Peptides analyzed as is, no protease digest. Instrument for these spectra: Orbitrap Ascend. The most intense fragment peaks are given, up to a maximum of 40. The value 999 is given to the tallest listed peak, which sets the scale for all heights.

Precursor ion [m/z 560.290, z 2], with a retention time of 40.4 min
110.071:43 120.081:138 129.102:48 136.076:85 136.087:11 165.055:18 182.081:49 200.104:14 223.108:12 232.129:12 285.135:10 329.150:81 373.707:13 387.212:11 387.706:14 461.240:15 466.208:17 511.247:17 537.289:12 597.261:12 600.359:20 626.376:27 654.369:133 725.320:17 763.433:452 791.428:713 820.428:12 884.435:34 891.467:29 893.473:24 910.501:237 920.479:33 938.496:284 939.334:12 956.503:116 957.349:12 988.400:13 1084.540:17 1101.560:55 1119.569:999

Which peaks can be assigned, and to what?
  182.08 y1
  329.15 y2
  466.21 y3
  920.48 y7
  200.10 b2
  654.37 b6
  791.43 b7
  938.50 b8
  387.21 b7-H2O++
  387.71 b7-NH3++
  461.24 b8-NH3++
  626.38 a6
  763.43 a7
  910.50 a8
  1119.57 p
  285.14 HF internal
  110.07 imm. H
  120.08 imm. F
  136.08 imm. Y

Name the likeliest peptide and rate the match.
1. AQLRGQHFY [high]

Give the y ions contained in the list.
y1, y2, y3 and y7.

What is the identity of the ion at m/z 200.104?
m/z 200.104, ion b2, the first 2 residues (AQ), charge 1+.